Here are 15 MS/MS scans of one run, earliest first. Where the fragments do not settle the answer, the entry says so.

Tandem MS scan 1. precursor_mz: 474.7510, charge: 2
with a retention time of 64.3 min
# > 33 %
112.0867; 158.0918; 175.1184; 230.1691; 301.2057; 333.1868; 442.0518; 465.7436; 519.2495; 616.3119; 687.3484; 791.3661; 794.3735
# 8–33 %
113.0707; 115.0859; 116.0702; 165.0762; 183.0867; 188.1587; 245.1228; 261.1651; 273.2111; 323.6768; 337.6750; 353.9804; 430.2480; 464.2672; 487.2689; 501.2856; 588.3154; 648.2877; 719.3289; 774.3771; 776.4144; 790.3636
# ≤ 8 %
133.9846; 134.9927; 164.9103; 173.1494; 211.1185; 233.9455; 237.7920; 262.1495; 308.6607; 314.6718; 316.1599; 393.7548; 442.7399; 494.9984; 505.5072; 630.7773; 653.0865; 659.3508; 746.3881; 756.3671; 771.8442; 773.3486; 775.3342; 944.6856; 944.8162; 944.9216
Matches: {"(tmt)-AEGEASR": 0.80}
Neutral mass: 947.487 Da
Peak identities:
112.0867 → imm. R-NH3
158.0918 → y1-NH3
175.1184 → y1
230.1691 → tag ion
245.1228 → y2-NH3
262.1495 → y2
273.2111 → a1
301.2057 → b1
316.1599 → y3-NH3
333.1868 → y3
430.2480 → b2
465.7436 → prec-H2O++
487.2689 → b3
519.2495 → y5
588.3154 → a4
616.3119 → b4
648.2877 → y6
659.3508 → a5
687.3484 → b5
746.3881 → a6
756.3671 → b6-H2O
774.3771 → b6

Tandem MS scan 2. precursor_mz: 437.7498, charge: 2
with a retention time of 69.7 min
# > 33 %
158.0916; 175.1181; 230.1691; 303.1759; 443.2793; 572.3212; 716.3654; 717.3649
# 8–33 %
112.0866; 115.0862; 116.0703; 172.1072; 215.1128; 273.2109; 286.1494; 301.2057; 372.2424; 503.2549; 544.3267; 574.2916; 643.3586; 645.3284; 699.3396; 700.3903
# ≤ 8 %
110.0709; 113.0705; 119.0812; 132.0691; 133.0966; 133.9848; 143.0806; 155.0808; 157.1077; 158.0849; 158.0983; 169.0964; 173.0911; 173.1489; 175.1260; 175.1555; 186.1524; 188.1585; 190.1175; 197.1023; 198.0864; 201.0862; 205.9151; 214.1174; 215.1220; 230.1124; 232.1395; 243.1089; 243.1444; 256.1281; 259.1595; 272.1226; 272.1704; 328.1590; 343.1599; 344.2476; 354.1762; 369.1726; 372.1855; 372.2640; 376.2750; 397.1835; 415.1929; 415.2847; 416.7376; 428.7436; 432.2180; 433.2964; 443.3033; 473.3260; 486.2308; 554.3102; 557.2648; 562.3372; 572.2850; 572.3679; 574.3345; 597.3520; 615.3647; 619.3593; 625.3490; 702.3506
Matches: {"(tmt)-AAAEAGR": 0.90}
Theoretical neutral mass: 873.4871 Da | Mass error: -2.4 ppm | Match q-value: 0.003 | Neutral mass: 873.485 Da
Peak identities:
112.0866 → imm. R-NH3
115.0862 → internal AA-CO
143.0806 → internal AA
157.1077 → y1-H2O
158.0916 → y1-NH3
173.0911 → internal AE-CO
175.1181 → y1
201.0862 → internal AE
215.1128 → y2-NH3
230.1691 → tag ion
232.1395 → y2
272.1226 → internal AAE
273.2109 → a1
286.1494 → y3-NH3
301.2057 → b1
303.1759 → y3
343.1599 → internal AAEA
344.2476 → a2
372.2424 → b2
415.1929 → y4-NH3
415.2847 → a3
428.7436 → prec-H2O++
432.2180 → y4
443.2793 → b3
486.2308 → y5-NH3
503.2549 → y5
544.3267 → a4
554.3102 → b4-H2O
557.2648 → y6-NH3
572.3212 → b4
574.2916 → y6
615.3647 → a5
625.3490 → b5-H2O
643.3586 → b5

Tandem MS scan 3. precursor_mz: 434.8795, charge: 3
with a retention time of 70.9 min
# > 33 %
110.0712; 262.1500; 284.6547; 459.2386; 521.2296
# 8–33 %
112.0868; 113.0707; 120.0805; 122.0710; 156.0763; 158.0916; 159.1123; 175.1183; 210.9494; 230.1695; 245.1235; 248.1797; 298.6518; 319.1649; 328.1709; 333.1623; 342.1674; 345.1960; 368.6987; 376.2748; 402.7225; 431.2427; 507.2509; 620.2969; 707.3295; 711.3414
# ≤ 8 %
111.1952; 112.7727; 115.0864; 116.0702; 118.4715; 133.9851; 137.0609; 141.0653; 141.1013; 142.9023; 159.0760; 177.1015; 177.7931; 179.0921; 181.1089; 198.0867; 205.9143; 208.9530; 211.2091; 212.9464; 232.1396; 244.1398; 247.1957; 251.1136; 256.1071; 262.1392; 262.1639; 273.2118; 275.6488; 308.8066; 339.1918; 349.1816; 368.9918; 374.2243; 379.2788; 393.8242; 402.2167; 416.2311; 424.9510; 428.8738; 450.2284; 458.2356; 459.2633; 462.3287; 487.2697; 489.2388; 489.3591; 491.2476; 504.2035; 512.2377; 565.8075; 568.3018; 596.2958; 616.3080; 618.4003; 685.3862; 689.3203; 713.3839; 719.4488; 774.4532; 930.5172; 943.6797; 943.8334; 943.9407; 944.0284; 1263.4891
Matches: {"(tmt)-DGGHSVGSDSR": 0.98}
Theoretical neutral mass: 1301.6163 Da | Mass error: +0.3 ppm | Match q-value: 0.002 | Taxon: Chlamydomonas reinhardtii | Neutral mass: 1301.617 Da
Peak identities:
110.0712 → imm. H
112.0868 → imm. R-NH3
158.0916 → y1-NH3
175.1183 → y1
230.1695 → tag ion
244.1398 → y2-H2O
245.1235 → y2-NH3
262.1500 → y2
298.6518 → b4++
333.1623 → b5-H2O++
342.1674 → b5++
345.1960 → b1
374.2243 → a2
402.2167 → b2
428.8738 → prec-H2O+++
431.2427 → a3
459.2386 → b3
504.2035 → y5-NH3
512.2377 → b9-H2O++
521.2296 → y5
568.3018 → a4
596.2958 → b4
620.2969 → y6
689.3203 → y7-H2O
707.3295 → y7

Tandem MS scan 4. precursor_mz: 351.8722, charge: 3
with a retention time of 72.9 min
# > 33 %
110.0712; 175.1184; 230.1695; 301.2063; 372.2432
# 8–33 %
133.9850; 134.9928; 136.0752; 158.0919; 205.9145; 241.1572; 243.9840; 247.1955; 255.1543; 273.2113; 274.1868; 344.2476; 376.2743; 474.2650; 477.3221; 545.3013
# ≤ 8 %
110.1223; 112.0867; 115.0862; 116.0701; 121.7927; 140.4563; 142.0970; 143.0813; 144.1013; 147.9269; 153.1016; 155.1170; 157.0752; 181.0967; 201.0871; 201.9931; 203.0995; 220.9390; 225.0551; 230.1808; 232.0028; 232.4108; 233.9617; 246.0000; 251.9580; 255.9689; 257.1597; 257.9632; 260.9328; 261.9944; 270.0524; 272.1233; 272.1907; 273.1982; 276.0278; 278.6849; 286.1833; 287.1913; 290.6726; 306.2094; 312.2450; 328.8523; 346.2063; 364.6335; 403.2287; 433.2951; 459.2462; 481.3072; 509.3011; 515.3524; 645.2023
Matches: {"(tmt)-AAHAAEVR": 0.90}
Theoretical neutral mass: 1052.5930 Da | Mass error: +1.7 ppm | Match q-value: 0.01 | Taxon: Chlamydomonas reinhardtii | Neutral mass: 1052.595 Da
Peak identities:
110.0712 → imm. H
112.0867 → imm. R-NH3
115.0862 → internal AA-CO
143.0813 → internal AA
158.0919 → y1-NH3
175.1184 → y1
201.0871 → internal AE
230.1695 → tag ion
255.1543 → b3++
257.1597 → y2-NH3
272.1233 → internal AAE
273.2113 → a1
274.1868 → y2
290.6726 → b4++
301.2063 → b1
344.2476 → a2
372.2432 → b2
403.2287 → y3
474.2650 → y4
481.3072 → a3
509.3011 → b3
545.3013 → y5

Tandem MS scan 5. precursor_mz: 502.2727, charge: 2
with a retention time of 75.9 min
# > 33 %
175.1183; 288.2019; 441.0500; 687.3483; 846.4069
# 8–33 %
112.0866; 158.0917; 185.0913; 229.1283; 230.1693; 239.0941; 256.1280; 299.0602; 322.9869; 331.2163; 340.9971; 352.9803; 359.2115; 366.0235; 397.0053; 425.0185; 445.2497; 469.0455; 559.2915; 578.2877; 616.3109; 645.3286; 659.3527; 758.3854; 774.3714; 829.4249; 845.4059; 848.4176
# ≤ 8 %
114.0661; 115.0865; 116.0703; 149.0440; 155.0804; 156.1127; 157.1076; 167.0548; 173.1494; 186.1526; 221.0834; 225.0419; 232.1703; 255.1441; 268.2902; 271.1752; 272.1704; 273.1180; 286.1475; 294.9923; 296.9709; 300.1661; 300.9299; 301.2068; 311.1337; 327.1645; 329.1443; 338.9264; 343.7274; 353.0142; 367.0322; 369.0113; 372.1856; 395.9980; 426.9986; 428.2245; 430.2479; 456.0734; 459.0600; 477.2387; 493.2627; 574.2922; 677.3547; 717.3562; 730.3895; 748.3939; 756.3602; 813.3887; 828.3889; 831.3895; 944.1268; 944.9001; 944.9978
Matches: {"(tmt)-EAEGAAAR": 0.95}
Theoretical neutral mass: 1002.5297 Da | Mass error: +1.1 ppm | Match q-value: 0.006 | Taxon: Chlamydomonas reinhardtii | Neutral mass: 1002.531 Da
Peak identities:
112.0866 → imm. R-NH3
157.1076 → y1-H2O
158.0917 → y1-NH3
175.1183 → y1
229.1283 → y2-NH3
230.1693 → tag ion
300.1661 → y3-NH3
329.1443 → internal AEGA
331.2163 → a1
359.2115 → b1
428.2245 → y5-NH3
430.2479 → b2
445.2497 → y5
493.2627 → prec-H2O++
559.2915 → b3
574.2922 → y6
616.3109 → b4
645.3286 → y7
659.3527 → a5
687.3483 → b5
730.3895 → a6
758.3854 → b6
829.4249 → b7

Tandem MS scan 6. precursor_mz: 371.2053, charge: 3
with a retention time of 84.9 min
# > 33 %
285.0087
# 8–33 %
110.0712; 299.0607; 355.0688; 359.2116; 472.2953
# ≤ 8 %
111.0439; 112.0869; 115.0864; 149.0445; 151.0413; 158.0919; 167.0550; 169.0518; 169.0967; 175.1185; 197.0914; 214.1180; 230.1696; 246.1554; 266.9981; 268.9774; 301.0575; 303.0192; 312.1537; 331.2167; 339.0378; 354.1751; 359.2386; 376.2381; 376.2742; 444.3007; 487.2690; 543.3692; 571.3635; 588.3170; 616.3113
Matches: {"(tmt)-EQEHLAR": 0.75}
Neutral mass: 1110.594 Da
Peak identities:
110.0712 → imm. H
112.0869 → imm. R-NH3
158.0919 → y1-NH3
175.1185 → y1
230.1696 → tag ion
246.1554 → y2
331.2167 → a1
359.2116 → b1
359.2386 → y3
487.2690 → b2
588.3170 → a3
616.3113 → b3

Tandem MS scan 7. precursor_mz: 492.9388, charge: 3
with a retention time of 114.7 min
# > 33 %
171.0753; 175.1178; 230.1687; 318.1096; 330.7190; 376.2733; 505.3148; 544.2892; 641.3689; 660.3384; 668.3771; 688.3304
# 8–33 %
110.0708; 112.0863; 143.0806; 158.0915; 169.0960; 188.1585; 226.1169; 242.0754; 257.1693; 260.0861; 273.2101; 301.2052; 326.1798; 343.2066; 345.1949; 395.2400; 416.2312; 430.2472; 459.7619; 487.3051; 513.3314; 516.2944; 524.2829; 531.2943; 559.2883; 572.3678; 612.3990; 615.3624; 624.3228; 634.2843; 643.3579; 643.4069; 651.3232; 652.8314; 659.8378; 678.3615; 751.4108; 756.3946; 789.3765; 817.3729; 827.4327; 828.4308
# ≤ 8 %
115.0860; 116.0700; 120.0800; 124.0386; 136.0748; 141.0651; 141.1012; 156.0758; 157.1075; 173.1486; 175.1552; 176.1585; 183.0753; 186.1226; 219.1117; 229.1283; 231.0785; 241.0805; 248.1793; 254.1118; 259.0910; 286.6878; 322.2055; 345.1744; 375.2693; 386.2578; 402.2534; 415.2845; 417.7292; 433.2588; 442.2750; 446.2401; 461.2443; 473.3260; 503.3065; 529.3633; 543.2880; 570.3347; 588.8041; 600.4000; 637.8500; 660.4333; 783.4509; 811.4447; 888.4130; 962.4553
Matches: {"(tmt)-AEEEEAGK(tmt)R": 0.90}
Theoretical neutral mass: 1475.7986 Da | Mass error: -2.7 ppm | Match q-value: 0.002 | Taxon: Chlamydomonas reinhardtii | Neutral mass: 1475.795 Da
Peak identities:
112.0863 → imm. R-NH3
157.1075 → y1-H2O
158.0915 → y1-NH3
175.1178 → y1
230.1687 → tag ion
273.2101 → a1
286.6878 → y3-NH3++
301.2052 → b1
322.2055 → y4-NH3++
330.7190 → y4++
395.2400 → y5++
402.2534 → a2
430.2472 → b2
459.7619 → y6++
524.2829 → y7++
531.2943 → a3
559.2883 → b3
572.3678 → y3-NH3
588.8041 → y8++
615.3624 → internal EAGK(tmt)
643.4069 → y4-NH3
660.3384 → a4
660.4333 → y4
688.3304 → b4
789.3765 → a5
817.3729 → b5
888.4130 → b6
Apparently also in the isolation window: (tmt)-DAQVPAR [z=2] - y3 343.2066, b2 416.2312, y4 442.2750, b3 544.2892, y5 570.3347, y6 641.3689, b4 643.3579, b6 811.4447

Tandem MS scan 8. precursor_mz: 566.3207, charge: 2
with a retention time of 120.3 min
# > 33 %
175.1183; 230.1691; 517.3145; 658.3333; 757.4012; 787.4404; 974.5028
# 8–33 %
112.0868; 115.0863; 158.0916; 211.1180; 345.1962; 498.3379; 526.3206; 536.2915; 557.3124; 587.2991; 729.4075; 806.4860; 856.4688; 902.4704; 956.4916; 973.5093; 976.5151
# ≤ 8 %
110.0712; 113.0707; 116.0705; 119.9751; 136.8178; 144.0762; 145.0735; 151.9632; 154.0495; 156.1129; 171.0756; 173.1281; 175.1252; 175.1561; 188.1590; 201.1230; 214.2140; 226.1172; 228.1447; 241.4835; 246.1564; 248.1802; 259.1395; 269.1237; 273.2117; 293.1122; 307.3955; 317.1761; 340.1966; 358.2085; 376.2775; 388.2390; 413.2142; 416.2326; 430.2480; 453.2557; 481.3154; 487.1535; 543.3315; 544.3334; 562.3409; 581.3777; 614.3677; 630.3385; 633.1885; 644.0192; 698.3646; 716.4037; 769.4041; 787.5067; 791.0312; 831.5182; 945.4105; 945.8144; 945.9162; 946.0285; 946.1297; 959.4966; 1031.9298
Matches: {"(tmt)-DAGGGAVVTR": 0.85}
Theoretical neutral mass: 1130.6247 Da | Mass error: +1.9 ppm | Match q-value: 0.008 | Taxon: Chlamydomonas reinhardtii | Neutral mass: 1130.627 Da
Peak identities:
112.0868 → imm. R-NH3
158.0916 → y1-NH3
173.1281 → internal VT-CO
175.1183 → y1
201.1230 → internal VT
230.1691 → tag ion
259.1395 → y2-NH3
345.1962 → b1
358.2085 → y3-NH3
388.2390 → a2
416.2326 → b2
557.3124 → prec-H2O++
587.2991 → b5
630.3385 → a6
658.3333 → b6
716.4037 → y8
729.4075 → a7
757.4012 → b7
787.4404 → y9
856.4688 → b8

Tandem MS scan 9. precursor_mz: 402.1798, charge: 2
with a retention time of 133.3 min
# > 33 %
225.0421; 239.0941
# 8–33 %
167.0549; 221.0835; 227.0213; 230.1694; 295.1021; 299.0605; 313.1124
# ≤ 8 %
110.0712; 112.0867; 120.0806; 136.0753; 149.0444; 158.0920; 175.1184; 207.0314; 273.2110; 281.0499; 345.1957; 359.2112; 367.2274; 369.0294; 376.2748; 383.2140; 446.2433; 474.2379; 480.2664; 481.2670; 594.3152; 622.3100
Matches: unassigned
Neutral mass: 802.345 Da

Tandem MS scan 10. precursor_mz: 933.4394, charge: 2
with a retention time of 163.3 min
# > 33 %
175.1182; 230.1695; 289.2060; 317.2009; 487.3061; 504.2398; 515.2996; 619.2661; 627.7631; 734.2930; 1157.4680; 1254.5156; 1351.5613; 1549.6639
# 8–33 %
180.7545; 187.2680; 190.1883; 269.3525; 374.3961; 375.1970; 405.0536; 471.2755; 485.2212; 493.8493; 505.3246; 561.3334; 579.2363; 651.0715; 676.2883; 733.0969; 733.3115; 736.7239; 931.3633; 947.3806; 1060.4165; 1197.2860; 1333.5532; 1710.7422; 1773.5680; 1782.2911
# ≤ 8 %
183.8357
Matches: {"(tmt)-SPTPPPGPGDDDEAER": 0.99}
Theoretical neutral mass: 1864.8642 Da | Mass error: +0.0 ppm | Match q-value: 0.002 | Taxon: Chlamydomonas reinhardtii | Neutral mass: 1864.864 Da
Peak identities:
175.1182 → y1
230.1695 → tag ion
289.2060 → a1
317.2009 → b1
375.1970 → y3
487.3061 → a3
504.2398 → y4
515.2996 → b3
579.2363 → y11++
619.2661 → y5
627.7631 → y12++
676.2883 → y13++
734.2930 → y6
1060.4165 → y10
1157.4680 → y11
1254.5156 → y12
1333.5532 → y13-H2O
1351.5613 → y13
1549.6639 → y15

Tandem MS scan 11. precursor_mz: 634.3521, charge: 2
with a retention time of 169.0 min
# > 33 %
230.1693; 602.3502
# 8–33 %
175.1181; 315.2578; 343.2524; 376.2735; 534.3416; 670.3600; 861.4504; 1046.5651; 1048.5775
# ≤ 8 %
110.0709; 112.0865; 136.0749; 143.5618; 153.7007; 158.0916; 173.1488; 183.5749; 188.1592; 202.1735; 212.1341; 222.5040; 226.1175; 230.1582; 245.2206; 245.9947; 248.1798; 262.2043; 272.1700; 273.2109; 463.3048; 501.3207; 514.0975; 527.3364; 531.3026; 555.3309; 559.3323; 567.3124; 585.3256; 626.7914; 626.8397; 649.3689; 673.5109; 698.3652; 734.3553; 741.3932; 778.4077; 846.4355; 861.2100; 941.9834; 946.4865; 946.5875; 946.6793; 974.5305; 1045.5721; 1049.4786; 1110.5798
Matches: {"(tmt)-LM(ox)EDASK(tmt)": 0.90}
Theoretical neutral mass: 1266.6895 Da | Mass error: +0.1 ppm | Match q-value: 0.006 | Taxon: Chlamydomonas reinhardtii | Neutral mass: 1266.690 Da
Peak identities:
230.1693 → tag ion
315.2578 → a1
343.2524 → b1
376.2735 → y1
463.3048 → y2
534.3416 → y3
555.3309 → b3-CH4SO
602.3502 → prec-CH4SO++
649.3689 → y4
670.3600 → b4-CH4SO
734.3553 → b4
741.3932 → b5-CH4SO
778.4077 → y5
861.4504 → y6-CH4SO

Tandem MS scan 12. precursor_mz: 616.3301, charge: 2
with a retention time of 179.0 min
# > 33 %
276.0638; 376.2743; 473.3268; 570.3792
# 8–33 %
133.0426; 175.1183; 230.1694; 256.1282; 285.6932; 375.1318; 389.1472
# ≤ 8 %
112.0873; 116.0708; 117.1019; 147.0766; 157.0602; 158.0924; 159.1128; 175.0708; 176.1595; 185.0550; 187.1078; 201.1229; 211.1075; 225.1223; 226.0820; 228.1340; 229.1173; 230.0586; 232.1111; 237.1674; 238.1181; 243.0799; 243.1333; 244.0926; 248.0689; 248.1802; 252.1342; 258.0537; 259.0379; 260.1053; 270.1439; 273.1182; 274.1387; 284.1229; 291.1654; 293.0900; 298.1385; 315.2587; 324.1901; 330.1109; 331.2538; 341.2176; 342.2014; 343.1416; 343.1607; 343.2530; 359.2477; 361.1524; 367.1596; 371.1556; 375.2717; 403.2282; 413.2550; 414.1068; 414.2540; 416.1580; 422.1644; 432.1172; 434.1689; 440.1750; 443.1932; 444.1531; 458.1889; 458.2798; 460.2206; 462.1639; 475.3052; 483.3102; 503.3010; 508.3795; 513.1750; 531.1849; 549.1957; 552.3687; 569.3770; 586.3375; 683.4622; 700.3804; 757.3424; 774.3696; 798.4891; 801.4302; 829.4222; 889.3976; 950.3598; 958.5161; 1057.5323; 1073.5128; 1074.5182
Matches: {"(tmt)-LDQNEIDR": 0.75}
Neutral mass: 1230.646 Da
Peak identities:
112.0873 → imm. R-NH3
158.0924 → y1-NH3
175.1183 → y1
230.1694 → tag ion
273.1182 → y2-NH3
315.2587 → a1
343.2530 → b1
403.2282 → y3
458.2798 → b2
586.3375 → b3
700.3804 → b4
757.3424 → y6-NH3
774.3696 → y6
801.4302 → a5
829.4222 → b5
889.3976 → y7
1057.5323 → b7

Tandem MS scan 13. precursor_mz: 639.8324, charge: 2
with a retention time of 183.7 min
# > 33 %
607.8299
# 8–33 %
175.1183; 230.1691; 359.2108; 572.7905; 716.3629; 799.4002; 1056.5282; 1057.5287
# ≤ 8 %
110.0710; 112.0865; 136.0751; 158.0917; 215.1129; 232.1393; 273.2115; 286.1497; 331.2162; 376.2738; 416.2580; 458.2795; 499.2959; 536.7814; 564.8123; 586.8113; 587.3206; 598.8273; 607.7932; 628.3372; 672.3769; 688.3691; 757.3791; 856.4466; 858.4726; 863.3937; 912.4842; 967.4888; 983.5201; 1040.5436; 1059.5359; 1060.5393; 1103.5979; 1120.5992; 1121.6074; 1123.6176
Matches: {"(tmt)-EVEEM(ox)LAGR": 0.95}
Theoretical neutral mass: 1277.6488 Da | Mass error: +1.1 ppm | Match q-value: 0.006 | Neutral mass: 1277.650 Da
Peak identities:
112.0865 → imm. R-NH3
158.0917 → y1-NH3
175.1183 → y1
215.1129 → y2-NH3
230.1691 → tag ion
232.1393 → y2
286.1497 → y3-NH3
331.2162 → a1
359.2108 → b1
416.2580 → y4
458.2795 → b2
499.2959 → y5-CH4SO
587.3206 → b3
607.8299 → prec-CH4SO++
628.3372 → y6-CH4SO
688.3691 → a4
716.3629 → b4
757.3791 → y7-CH4SO
799.4002 → b5-CH4SO
856.4466 → y8-CH4SO
863.3937 → b5
912.4842 → b6-CH4SO
983.5201 → b7-CH4SO
1040.5436 → b8-CH4SO

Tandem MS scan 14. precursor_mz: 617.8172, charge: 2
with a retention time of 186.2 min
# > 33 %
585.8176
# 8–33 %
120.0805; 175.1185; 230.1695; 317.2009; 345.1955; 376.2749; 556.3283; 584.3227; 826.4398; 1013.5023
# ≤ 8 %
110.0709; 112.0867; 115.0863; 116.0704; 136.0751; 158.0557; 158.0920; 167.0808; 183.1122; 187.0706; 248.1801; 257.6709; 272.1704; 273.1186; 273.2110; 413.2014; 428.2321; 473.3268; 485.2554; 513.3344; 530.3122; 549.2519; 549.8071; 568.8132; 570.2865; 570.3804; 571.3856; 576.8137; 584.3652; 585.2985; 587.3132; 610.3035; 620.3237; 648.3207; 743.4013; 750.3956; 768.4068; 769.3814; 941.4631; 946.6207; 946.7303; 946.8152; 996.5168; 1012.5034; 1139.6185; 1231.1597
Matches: {"(tmt)-DM(ox)GVPSLDR": 0.65}
Neutral mass: 1233.620 Da
Peak identities:
112.0867 → imm. R-NH3
158.0920 → y1-NH3
175.1185 → y1
230.1695 → tag ion
273.1186 → y2-NH3
317.2009 → a1
345.1955 → b1
413.2014 → internal PSLD
428.2321 → b2-CH4SO
485.2554 → b3-CH4SO
549.2519 → b3
570.2865 → y5-NH3
584.3227 → b4-CH4SO
585.8176 → prec-CH4SO++
587.3132 → y5
620.3237 → a4
648.3207 → b4
743.4013 → y7
768.4068 → b6-CH4SO
826.4398 → y8-CH4SO
996.5168 → b8-CH4SO

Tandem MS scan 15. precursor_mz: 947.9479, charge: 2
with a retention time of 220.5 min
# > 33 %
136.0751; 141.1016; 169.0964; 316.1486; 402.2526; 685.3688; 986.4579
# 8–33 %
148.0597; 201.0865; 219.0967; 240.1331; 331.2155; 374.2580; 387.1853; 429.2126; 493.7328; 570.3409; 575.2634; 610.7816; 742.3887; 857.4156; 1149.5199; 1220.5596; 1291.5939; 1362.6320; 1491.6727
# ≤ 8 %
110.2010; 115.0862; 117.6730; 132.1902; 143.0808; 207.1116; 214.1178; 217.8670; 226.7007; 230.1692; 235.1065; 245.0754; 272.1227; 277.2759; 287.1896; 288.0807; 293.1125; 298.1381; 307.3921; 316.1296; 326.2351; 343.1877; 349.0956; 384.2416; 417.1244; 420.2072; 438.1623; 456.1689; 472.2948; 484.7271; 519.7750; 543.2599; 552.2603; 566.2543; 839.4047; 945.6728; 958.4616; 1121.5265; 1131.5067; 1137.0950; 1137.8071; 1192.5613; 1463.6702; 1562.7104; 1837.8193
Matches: no confident match
Neutral mass: 1893.881 Da

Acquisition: The sample originates from Chlamydomonas reinhardtii. The study asks how the kinase CDKL5 (LF5) is activated by LF2 and how its loss changes cilia in Chlamydomonas. Purified flagella from wild type and lf5 mutant cells, along with CDKL5 mutant and rescued strains, were compared by TMT-labelled proteomics and phosphoproteomics. Each run holds a TMT mix of several strains. Flagella proteins separated by SDS-PAGE, in-gel trypsin digestion, TMT 6-plex labelling, high-pH reversed-phase fractionation (8 fractions) or Fe-NTA phosphopeptide enrichment; nanoLC C18 on Q Exactive Plus or Orbitrap Fusion. The sample: method: TMT 6-plex, Q Exactive Plus. Protein digestion was performed with trypsin. Peptide fragmentation: HCD.